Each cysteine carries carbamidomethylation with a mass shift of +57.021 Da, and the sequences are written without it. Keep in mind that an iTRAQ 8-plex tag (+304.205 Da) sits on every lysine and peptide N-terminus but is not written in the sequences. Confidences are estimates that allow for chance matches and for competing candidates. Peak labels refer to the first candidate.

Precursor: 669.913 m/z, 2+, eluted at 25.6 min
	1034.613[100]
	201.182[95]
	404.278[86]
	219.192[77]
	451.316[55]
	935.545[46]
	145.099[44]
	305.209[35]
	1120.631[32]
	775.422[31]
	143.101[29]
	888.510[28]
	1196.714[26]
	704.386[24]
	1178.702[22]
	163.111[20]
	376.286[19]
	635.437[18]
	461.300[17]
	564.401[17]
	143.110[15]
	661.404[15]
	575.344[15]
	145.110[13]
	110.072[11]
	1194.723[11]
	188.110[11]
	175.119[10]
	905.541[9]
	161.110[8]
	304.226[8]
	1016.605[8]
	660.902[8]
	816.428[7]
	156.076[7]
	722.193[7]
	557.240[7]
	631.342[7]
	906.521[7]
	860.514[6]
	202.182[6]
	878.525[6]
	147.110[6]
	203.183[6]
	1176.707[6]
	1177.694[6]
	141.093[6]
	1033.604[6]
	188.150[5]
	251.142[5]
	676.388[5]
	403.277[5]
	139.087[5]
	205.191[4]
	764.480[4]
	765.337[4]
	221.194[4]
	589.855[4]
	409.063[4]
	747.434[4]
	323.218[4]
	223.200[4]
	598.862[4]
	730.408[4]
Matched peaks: y1 +K 451.316, y2 +L 564.401, y3 +A 635.437, y4 +E 764.480, y5 +N 878.525, y6 +G 935.545, b1 +V 404.278, b2 +G 461.300, b3 +N 575.344, b4 +E 704.386, b5 +A 775.422, b6 +L 888.510, y5-18 860.514, a1 376.286, a4 676.388, prec-18^2 660.902, prec-17^2 661.404, whole tag 305.209
Possible identities:
- VGNEALK - fairly high
Elemental formula: C45[13C]14H103N15[15N]2O17; Explained intensity: 39%; Precursor neutral mass: 1337.811 Da

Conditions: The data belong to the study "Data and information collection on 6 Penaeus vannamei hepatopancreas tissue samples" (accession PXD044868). Source organism: Penaeus vannamei. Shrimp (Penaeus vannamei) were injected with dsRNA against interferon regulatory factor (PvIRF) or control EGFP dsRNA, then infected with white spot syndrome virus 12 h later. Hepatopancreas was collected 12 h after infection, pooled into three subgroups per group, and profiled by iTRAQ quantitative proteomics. Conditions of this sample: material: hepatopancreas; treatment: white spot syndrome virus infection; time: 12 h post infection. Proteins were proteolysed with trypsin. What were the spectra measured on? Q Exactive HF.